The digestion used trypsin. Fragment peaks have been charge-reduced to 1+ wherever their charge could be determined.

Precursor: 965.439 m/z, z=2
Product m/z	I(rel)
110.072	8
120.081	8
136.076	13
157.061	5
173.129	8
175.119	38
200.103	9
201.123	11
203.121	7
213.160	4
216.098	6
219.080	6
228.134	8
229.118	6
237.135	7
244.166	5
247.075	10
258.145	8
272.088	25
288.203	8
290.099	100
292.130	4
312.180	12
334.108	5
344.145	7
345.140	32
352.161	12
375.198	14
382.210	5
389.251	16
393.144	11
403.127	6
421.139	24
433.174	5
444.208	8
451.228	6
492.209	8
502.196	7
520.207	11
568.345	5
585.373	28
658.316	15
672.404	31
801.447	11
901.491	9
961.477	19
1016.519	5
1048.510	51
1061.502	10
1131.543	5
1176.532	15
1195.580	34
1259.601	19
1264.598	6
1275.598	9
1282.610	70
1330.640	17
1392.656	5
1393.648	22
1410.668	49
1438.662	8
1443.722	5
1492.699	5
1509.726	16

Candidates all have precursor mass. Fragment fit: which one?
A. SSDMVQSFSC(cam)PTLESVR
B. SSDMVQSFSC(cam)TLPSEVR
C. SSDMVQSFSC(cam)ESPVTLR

C fits best. b and y ion matches: 11 for A, 11 for B and 15 for C.

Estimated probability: 99%
Peaks accounted for: imm F 120.081; b2-H2O 157.061; int. VT-CO 173.129; y1 175.119; int. VT 201.123; int. QS 216.098; int. DM-CO 219.080; int. VQ 228.134; int. DM 247.075; b3-H2O 272.088; y2 288.203; b3 290.099; int. SDM 334.108; y3 389.251; a4 393.144; b4-H2O 403.127; b4 421.139; int. SDMV 433.174; a5 492.209; b5-H2O 502.196; b5 520.207; y5-NH3 568.345; y5 585.373; y6 672.404; y7 801.447; y8 961.477; y9 1048.510; y10 1195.580; y11-H2O 1264.598; y11 1282.610; y12-H2O 1392.656; y12-NH3 1393.648; y12 1410.668; y13-NH3 1492.699; y13 1509.726